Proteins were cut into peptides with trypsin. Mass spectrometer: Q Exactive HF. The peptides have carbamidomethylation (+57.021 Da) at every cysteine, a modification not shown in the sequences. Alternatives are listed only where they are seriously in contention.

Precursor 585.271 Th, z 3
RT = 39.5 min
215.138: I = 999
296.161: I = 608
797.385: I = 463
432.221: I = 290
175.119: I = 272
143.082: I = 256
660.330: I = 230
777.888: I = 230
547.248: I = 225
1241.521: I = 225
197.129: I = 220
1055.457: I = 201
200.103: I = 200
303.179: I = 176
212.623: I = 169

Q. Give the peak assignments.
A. 143.082 is internal AA, 175.119 is y1, 200.103 is internal AQ, 215.138 is a2, 296.161 is b3-H2O, 303.179 is y3, 432.221 is y4, 547.248 is y5, 660.330 is y6, 797.385 is y7, 1055.457 is y9, 1241.521 is y11

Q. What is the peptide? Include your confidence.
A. ELAAQADEEHLDEGAR (confidence 0.99)

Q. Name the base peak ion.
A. The ion a2 accounts for m/z 215.138: the first 2 residues (EL), charge 1+, minus CO.